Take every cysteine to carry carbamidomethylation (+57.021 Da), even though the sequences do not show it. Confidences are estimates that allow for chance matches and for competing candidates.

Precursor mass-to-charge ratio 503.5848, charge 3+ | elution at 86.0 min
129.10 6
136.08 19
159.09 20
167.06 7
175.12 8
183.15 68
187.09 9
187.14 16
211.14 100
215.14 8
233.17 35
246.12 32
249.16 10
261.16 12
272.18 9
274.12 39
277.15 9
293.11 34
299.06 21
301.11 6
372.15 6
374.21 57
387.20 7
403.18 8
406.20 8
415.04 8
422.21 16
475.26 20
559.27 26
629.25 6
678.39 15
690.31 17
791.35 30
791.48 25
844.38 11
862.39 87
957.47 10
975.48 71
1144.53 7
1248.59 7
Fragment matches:
- y4, 422.21
- y5, 559.27
- y6, 690.31
- y7, 791.35
- y8, 862.39
- y9, 975.48
- y11, 1248.59
- b2, 261.16
- y1-H2O, 129.10
- y8-H2O, 844.38
- y9-H2O, 957.47
- y10-NH3, 1144.53
- a2, 233.17
- internal SWL, 387.20
- immonium W, 159.09
Sequence: IFSWLATMHGMSK
Estimated confidence: confident, 99%
Mods: none
Elemental formula: C69H105N17O17S2
Monoisotopic mass: 1507.7316 Da
Explained intensity: 40%
Backbone bonds with an ion: 7 of 12
Order not shown by the fragments: I1-F2, S3-W4, G10-K13

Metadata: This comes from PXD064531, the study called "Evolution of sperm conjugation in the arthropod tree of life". Recorded for this sample: organism: Cuerna striata; material: spermatostyles (pooled from several males); extract: SDS-PAGE gel slice, in-gel tryptic digest; fraction: gel slice 3. The digestion used trypsin. Which instrument? Orbitrap Fusion Lumos.